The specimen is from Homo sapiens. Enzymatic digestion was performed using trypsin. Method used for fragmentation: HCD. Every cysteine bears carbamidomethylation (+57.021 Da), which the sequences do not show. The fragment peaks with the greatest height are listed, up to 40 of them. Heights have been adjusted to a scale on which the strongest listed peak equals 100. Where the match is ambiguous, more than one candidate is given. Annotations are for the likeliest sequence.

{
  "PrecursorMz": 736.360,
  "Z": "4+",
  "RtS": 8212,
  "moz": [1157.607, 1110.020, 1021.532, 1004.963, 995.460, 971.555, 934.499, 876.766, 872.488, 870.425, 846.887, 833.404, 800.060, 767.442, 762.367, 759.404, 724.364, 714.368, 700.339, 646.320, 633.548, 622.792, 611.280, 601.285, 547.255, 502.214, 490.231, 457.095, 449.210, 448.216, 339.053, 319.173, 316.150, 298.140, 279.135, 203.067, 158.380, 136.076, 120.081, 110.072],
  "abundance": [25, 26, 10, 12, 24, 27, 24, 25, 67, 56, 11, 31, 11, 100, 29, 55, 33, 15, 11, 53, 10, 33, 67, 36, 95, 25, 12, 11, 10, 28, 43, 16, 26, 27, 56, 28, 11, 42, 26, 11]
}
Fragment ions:
y3	319.173
y4	448.216
y5	611.280
y6	724.364
y8	934.499
y9	1021.532
y23+++	833.404
b2	203.067
b3	316.150
y12-H2O++	700.339
b3-H2O	298.140
b19-H2O++	995.460
H immonium	110.072
Y immonium	136.076
Call: DSIQTLGHVDSSGQVHCVSPLLYESGR with an M+1 precursor (confidence 0.45); alternatively DSIQTLGHVDSSGQ[Deamidated]VHCVSPLLYESGR (confidence 0.25); alternatively DSIQ[Deamidated]TLGHVDSSGQVHCVSPLLYESGR (confidence 0.20)
Taxon: Homo sapiens